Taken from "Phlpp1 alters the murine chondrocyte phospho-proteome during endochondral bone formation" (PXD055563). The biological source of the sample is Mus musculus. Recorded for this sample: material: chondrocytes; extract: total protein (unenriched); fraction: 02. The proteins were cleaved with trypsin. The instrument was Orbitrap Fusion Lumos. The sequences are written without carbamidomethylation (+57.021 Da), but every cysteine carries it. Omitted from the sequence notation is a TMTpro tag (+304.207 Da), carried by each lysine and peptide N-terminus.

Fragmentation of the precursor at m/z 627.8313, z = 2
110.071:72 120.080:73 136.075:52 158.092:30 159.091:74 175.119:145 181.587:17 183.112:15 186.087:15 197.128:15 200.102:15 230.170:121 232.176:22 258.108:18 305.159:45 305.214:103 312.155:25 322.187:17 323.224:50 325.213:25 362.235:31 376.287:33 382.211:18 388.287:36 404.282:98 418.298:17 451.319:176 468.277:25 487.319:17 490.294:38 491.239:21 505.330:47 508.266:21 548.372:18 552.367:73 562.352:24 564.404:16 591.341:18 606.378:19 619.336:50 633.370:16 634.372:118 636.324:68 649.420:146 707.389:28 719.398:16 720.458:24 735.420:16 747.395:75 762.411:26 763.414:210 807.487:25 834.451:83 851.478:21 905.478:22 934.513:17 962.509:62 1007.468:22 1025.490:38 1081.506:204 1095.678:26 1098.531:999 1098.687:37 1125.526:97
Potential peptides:
1) GQEQWFR - confident, 99%
Mods: only the fixed ones
Molecular formula: C51[13C]7H84N14[15N]2O15
Calculated mass: 1253.6478 Da
Explained intensity: 20%
Neutral mass: 1253.648 Da
Order not shown by the fragments: none
Fragment ions: 175.119: y1+, 305.214: cleaved tag, 747.395: b4+, 159.091: imm W, 120.080: imm F, 636.324: y4+, 619.336: b3+, 305.159: y2-NH3+, 490.294: b2+, 362.235: b1+, 158.092: y1-NH3+, 491.239: y3-NH3+, 508.266: y3+, 591.341: a3+, 322.187: y2+, 719.398: a4+